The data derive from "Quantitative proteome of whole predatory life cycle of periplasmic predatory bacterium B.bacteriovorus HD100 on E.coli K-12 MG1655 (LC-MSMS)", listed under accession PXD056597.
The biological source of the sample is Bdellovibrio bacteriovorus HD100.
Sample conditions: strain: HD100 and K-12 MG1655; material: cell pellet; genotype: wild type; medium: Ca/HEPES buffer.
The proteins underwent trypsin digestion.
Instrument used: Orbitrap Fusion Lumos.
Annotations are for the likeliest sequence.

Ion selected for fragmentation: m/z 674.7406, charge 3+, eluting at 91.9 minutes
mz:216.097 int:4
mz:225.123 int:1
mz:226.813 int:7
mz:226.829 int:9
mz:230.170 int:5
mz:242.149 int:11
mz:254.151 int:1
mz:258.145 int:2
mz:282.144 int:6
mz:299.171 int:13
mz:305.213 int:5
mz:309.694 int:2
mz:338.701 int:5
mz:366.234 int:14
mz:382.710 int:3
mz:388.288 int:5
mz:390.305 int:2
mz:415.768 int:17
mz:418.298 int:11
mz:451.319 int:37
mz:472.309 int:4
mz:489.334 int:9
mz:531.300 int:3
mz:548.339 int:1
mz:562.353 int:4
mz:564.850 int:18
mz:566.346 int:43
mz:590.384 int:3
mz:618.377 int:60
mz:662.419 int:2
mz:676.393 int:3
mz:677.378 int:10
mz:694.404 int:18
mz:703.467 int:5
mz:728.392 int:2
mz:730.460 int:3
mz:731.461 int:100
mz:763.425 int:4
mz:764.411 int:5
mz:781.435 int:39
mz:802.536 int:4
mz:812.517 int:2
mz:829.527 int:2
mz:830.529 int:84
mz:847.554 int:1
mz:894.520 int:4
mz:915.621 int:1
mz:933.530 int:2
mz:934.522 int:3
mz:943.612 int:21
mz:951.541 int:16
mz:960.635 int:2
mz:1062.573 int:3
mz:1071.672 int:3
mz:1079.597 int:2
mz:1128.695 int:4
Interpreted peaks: 451.319: y1 +K[+304.2071] | 566.346: y2 +D | 694.404: y3 +Q | 781.435: y4 +S | 894.520: y5 +L | 951.541: y6 +G | 1079.597: y7 +Q | 418.298: b1 +[+304.2071]-L | 489.334: b2 +A | 618.377: b3 +E | 731.461: b4 +L | 830.529: b5 +V | 943.612: b6 +L | 1071.672: b7 +Q | 1128.695: b8 +G | 548.339: y2-H2O | 676.393: y3-H2O | 677.378: y3-NH3 | 338.701: y3-H2O++ | 763.425: y4-H2O | 764.411: y4-NH3 | 382.710: y4-NH3++ | 933.530: y6-H2O | 934.522: y6-NH3 | 1062.573: y7-NH3 | 531.300: y7-H2O++ | 812.517: b5-H2O | 390.305: a1 | 590.384: a3 | 703.467: a4 | 802.536: a5 | 915.621: a6 | 216.097: int(SQ) | 242.149: int(LQ) | 258.145: int(GLS) | 299.171: int(LQG) | 305.213: cleaved tag
Sequence: [+304.2071]-LAELVLQGLSQDK[+304.2071]
Certainty: firm, 99%
Next best: nothing close
PTMs: a TMTpro tag on the N-terminus and a TMTpro tag on K13; Elemental formula: C78[13C]14H158N18[15N]4O27; Matched intensity: 84%; Backbone bonds with an ion: 12 of 12; Source protein: Nucleotide sugar epimerase/dehydratase (wbpM, Q6MMD5); Species: Bdellovibrio bacteriovorus; Neutral mass: 2021.200 Da; Residues whose order the peaks leave open: none